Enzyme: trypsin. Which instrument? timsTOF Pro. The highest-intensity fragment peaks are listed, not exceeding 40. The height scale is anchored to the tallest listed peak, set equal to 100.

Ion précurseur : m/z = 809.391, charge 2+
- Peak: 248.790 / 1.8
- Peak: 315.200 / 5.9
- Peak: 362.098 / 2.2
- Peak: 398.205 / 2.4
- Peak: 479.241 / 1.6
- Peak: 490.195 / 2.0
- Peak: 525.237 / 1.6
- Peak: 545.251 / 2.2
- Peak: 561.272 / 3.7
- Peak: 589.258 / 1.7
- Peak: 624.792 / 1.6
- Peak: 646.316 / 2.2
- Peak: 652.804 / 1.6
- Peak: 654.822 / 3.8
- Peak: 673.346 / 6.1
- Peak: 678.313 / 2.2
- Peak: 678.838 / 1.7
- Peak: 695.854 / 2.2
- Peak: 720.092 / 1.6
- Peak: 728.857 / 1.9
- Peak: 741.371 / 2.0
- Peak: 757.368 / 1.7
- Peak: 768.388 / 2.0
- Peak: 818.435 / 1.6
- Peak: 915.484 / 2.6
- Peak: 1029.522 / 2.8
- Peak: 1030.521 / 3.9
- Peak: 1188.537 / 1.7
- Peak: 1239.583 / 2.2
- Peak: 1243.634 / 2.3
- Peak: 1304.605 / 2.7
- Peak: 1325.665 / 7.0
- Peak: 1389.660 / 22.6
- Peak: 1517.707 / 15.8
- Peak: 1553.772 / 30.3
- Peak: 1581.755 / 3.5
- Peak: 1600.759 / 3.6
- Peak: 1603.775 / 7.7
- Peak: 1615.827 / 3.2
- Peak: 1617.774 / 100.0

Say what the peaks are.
{"315.200": "y3+", "545.251": "y5+", "673.346": "y6+", "915.484": "y8+", "1029.522": "y9+", "1389.660": "y13+", "490.195": "b5+", "589.258": "b6+", "1188.537": "b11+", "1325.665": "y13-CH4SO+", "1239.583": "b12-CH4SO+", "1617.774": "precursor+"}

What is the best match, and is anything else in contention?
VEM[Oxidation]GGVNLEKDDPAK
Conf.: secure

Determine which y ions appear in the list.
y3, y5, y6, y8, y9 and y13.

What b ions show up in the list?
b5, b6 and b11.

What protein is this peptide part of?
Neurotrypsin (LOC113069507, A0A6P6MPS7, Carassius auratus), residues 362 to 376 (shared; other genes: 4).

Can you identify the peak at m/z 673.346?
m/z 673.346 is identified as y6+, representing the last 6 residues (KDDPAK), charge 1+.